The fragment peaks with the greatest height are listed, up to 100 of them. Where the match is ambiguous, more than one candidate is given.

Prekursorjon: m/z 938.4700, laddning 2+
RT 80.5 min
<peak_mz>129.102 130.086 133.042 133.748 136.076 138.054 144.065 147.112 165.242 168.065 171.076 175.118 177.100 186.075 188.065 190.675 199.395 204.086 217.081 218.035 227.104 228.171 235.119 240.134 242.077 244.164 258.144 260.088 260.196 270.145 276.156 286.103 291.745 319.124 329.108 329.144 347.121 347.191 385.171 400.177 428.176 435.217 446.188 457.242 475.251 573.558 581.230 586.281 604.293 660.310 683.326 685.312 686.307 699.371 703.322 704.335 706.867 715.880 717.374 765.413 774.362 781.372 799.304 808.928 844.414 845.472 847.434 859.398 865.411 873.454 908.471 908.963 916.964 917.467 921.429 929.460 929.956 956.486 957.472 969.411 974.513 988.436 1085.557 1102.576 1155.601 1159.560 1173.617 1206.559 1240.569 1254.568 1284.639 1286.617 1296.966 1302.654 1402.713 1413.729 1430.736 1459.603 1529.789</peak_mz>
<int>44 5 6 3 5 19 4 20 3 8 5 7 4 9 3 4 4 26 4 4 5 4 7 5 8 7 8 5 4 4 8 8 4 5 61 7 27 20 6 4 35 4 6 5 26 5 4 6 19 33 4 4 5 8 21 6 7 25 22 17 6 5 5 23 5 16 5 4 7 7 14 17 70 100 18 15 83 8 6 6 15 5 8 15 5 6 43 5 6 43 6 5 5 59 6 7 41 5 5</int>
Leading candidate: (+43.01)-SESVKEAQEKLEQAEK
Confidence in the match: 99%
PTMs: carbamylation on the N-terminus; Chemical formula: C77H130N22O32; Calculated monoisotopic mass: 1874.9222 Da; Backbone bonds with an ion: 15 of 15; Protein: Tropomyosin beta chain (TPM2, P07951); Location: 61-76; Protein's organism: Homo sapiens; Residues whose order the peaks leave open: none
Peak annotations:
147.112 → y1 +K
276.156 → y2 +E
347.191 → y3 +A
475.251 → y4 +Q
604.293 → y5 +E
717.374 → y6 +L
845.472 → y7 +K
974.513 → y8 +E
1102.576 → y9 +Q
1173.617 → y10 +A
1302.654 → y11 +E
1430.736 → y12 +K
715.880 → y12^2+
765.413 → y13^2+ +V
808.928 → y14^2+ +S
873.454 → y15^2+ +E
260.088 → b2 +(+43.01)-SE
347.121 → b3 +S
446.188 → b4 +V
703.322 → b6 +KE
774.362 → b7 +A
1159.560 → b10 +QEK
865.411 → b15^2+
129.102 → y1-18
130.086 → y1-17
258.144 → y2-18
457.242 → y4-18
586.281 → y5-18
699.371 → y6-18
1085.557 → y9-17
1155.601 → y10-18
1284.639 → y11-18
1413.729 → y12-17
706.867 → y12-18^2+
242.077 → b2-18
329.108 → b3-18
428.176 → b4-18
685.312 → b6-18
686.307 → b6-17
319.124 → a3
929.460 → prec-18^2+
929.956 → prec-17^2+
217.081 → int ES
228.171 → int VK
329.144 → int EAQ

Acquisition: The biological material was derived from Homo sapiens. The sample: material: saphenous vein tissue; clinical group: normal saphenous vein; extract: 4 M guanidine hydrochloride extract. The fragmentation method was HCD.